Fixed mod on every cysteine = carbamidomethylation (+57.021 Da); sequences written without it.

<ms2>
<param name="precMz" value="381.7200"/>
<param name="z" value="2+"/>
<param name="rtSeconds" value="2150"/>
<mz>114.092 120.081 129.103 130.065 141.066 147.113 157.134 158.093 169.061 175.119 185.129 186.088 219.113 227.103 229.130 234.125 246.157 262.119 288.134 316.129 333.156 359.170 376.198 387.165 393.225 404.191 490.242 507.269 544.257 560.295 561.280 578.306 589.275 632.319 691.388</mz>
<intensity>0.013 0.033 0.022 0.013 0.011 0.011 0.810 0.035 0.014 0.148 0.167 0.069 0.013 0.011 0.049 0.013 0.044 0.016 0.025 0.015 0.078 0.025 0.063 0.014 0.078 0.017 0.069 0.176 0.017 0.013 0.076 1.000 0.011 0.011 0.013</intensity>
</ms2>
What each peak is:
imm(F): 120.081
a2: 157.134
y1-NH3: 158.093
y1: 175.119
b2: 185.129
int AN: 186.088
int FA: 219.113
y2-NH3: 229.130
int NF-CO: 234.125
y2: 246.157
int NF: 262.119
int ANF: 333.156
y3-NH3: 376.198
y3: 393.225
int ANFA: 404.191
y4-NH3: 490.242
y4: 507.269
y5-NH3: 561.280
y5: 578.306
y6: 691.388
Candidate sequences:
#1 AIANFAR (90%)
Molecular formula: C34H55N11O9; Theoretical neutral mass: 761.4184 Da; Error: +9.2 ppm; Protein match: Rap1 GTPase-GDP dissociation stimulator 1 (RAP1GDS1, P52306); Observed mass: 761.425 Da

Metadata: Source organism: Homo sapiens. Spectra were acquired by HCD fragmentation.